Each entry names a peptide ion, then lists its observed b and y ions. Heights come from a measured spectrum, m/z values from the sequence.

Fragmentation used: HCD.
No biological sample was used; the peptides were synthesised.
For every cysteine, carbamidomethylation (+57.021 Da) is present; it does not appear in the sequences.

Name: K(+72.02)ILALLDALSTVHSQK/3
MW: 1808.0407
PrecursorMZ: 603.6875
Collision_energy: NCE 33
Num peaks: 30
147.1128 18 y1+
181.6053 28 y3++
275.1714 4 y2+
314.2074 41 b2+
350.1928 3 y6++
362.2034 26 y3+
362.7520 3 b6++
393.7089 9 y7++
420.2655 6 b7++
427.2915 22 b3+
485.7694 5 y9++
498.3286 30 b4+
499.2623 35 y4+
543.2829 5 y10++
598.3307 15 y5+
599.8250 9 y11++
611.4127 30 b5+
656.3670 8 y12++
691.8856 9 y13++
699.3784 28 y6+
724.4968 6 b6+
748.4276 12 y14++
786.4105 100 y7+
839.5237 19 b7+
899.4945 37 y8+
910.5608 8 b8+
970.5316 22 y9+
1085.5586 53 y10+
1198.6426 25 y11+
1311.7267 6 y12+

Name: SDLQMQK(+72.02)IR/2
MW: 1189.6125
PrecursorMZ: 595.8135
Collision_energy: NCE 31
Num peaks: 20
175.1190 33 y1+
203.0663 29 b2+
288.2030 17 y2+
308.6925 1 y4++
316.1503 24 b3+
374.2127 1 y5++
438.2420 4 y6++
444.2089 9 b4+
452.2157 1 b7++
488.3191 27 y3+
494.7841 2 y7++
575.2494 4 b5+
616.3777 53 y4+
703.3079 2 b6+
747.4182 100 y5+
875.4767 44 y6+
903.4241 1 b7+
988.5608 9 y7+
1016.5081 1 b8+
1103.5878 1 y8+

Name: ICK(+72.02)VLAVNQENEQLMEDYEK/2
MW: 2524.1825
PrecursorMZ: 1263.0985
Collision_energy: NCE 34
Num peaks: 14
147.1128 18 y1+
439.2187 46 y3+
554.2457 76 y4+
683.2883 83 y5+
814.3287 100 y6+
927.4128 78 y7+
1055.4714 33 y8+
1184.5140 37 y9+
1298.5569 49 y10+
1427.5995 39 y11+
1669.7010 83 y13+
1768.7694 38 y14+
1839.8065 31 y15+
1952.8906 33 y16+

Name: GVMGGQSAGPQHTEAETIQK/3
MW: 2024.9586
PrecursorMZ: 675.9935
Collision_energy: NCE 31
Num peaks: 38
147.1128 25 y1+
157.0972 62 b2+
275.1714 37 y2+
288.1376 9 b3+
345.1591 9 b4+
388.2554 11 y3+
402.1806 4 b5+
460.2402 1 y8++
489.3031 16 y4+
528.7697 5 y9++
617.2712 1 b7+
618.3457 5 y5+
641.3253 17 y11++
669.2988 1 b14++
669.8361 40 y12++
688.3083 2 b8+
689.3828 9 y6+
705.3546 24 y13++
745.3298 1 b9+
748.8706 54 y14++
769.3386 1 b16++
812.8999 6 y15++
818.4254 12 y7+
819.8625 1 b17++
841.4106 34 y16++
869.9214 100 y17++
919.4731 23 y8+
935.4416 42 y18++
1056.5320 12 y9+
1107.5000 1 b12+
1184.5906 1 y10+
1281.6433 10 y11+
1337.5903 1 b14+
1338.6648 10 y12+
1408.6274 2 b15+
1409.7019 3 y13+
1638.7177 1 b17+
1738.8354 1 y17+

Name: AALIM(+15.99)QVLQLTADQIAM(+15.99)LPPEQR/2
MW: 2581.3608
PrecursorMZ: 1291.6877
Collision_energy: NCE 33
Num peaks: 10
175.1190 12 y1+
256.1656 15 b3+
303.1775 22 y2+
516.2850 12 b5+
529.2729 10 y4+
626.3256 100 y5+
739.4097 20 y6+
743.4120 15 b7+
886.4451 10 y7+
957.4822 11 y8+

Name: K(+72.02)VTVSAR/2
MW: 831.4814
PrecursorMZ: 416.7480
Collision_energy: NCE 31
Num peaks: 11
175.1190 11 y1+
246.1561 1 y2+
267.1557 1 y5++
300.1918 13 b2+
316.6899 1 y6++
333.1881 11 y3+
401.2395 8 b3+
432.2565 13 y4+
500.3079 1 b4+
533.3042 100 y5+
632.3726 18 y6+